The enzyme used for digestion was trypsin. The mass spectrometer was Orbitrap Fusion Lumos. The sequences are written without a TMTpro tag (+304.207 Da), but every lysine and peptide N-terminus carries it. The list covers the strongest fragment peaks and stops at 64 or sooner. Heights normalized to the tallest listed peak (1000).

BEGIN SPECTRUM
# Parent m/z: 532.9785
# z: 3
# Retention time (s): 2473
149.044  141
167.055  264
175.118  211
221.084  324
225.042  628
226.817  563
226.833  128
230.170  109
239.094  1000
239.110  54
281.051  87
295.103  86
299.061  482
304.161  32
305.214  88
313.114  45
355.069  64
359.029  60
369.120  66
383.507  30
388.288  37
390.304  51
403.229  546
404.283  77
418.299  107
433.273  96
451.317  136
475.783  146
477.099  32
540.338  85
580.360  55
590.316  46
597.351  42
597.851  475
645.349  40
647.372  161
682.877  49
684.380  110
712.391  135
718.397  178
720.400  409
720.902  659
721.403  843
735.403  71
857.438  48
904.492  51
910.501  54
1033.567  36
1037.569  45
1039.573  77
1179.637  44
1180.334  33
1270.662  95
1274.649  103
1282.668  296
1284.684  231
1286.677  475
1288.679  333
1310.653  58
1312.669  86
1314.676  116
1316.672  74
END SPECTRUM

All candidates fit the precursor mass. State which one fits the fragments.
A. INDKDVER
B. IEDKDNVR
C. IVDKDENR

INDKDVER (A). Ion types: b and y; matched: 10 for A, 4 for B and 4 for C.

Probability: 99%
Fragment annotation:
175.118,y(1)+
304.161,y(2)+
305.214,tag ion
390.304,a(1)+
403.229,y(3)+
418.299,b(1)+
475.783,y(5)++
540.338,b(4)++
590.316,y(7)++
597.851,b(5)++
647.372,b(3)+
1179.637,y(7)+